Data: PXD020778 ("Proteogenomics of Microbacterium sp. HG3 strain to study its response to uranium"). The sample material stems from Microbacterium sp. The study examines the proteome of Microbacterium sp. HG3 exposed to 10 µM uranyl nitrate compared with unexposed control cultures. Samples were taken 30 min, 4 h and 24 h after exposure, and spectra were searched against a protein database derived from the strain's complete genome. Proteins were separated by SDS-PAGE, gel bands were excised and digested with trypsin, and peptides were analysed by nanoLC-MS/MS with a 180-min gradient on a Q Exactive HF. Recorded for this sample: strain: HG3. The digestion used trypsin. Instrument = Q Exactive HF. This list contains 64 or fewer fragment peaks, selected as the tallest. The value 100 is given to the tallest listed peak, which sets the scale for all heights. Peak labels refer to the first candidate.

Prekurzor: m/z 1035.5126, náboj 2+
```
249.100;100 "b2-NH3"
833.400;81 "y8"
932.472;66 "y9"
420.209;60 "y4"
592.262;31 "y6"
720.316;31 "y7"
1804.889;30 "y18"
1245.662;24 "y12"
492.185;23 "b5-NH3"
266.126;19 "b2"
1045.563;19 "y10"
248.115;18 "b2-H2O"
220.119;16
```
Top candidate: QHGGETNTSLIVLQGDGSEK
Certainty: 0.90
Mods: none
Elemental formula: C85H140N26O34
Calculated mass: 2069.0025 Da
Precursor error: +3.9 ppm
Share of listed intensity explained: 97%
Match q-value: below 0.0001
Precursor neutral mass: 2069.011 Da
Order taken from the database: Q1-H2, G3-T8, S9-L10, G15-D16, G17-K20